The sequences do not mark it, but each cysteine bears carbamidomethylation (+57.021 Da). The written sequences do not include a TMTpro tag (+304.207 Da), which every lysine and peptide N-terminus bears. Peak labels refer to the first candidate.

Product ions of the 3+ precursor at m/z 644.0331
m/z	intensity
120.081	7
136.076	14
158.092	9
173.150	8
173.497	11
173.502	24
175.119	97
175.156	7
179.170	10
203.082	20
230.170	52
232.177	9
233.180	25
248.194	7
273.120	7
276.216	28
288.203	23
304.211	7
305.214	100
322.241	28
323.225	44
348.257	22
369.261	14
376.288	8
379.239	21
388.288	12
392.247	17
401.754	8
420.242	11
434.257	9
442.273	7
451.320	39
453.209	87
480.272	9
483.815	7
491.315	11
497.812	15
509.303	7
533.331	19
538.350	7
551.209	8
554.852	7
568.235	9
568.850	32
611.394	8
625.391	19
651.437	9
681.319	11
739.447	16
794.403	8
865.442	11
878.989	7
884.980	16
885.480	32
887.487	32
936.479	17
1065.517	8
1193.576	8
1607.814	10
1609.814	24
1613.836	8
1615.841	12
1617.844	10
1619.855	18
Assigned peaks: y1 +R 175.119 | y3 +YD 453.209 | y4 +D 568.235 | y5 +L 681.319 | y6 +I 794.403 | y7 +A 865.442 | y8 +A 936.479 | y9 +E 1065.517 | y10 +Q 1193.576 | b1^2+ +K 369.261 | b3^2+ +QE 497.812 | b4^2+ +A 533.331 | b5^2+ +A 568.850 | b6^2+ +I 625.391 | b8^2+ +LD 739.447 | y1-NH3 158.092 | y2-NH3 273.120 | y4-NH3 551.209 | imm. Y 136.076 | whole tag 305.214
Interpretation: KQEAAILDYDR - 0.99
Modifications: only the fixed ones
Theoretical neutral mass: 1929.0817 Da
Precursor mass error: -2.2 ppm
Explained intensity: 42%
Bonds covered: 9 of 10
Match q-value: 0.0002
Neutral mass: 1929.077 Da

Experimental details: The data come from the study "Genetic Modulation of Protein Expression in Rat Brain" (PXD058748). Derived from Rattus norvegicus. Experimental condition: material: whole brain. Protease: trypsin. For these measurements the instrument was Orbitrap Fusion and fragmentation was done by HCD.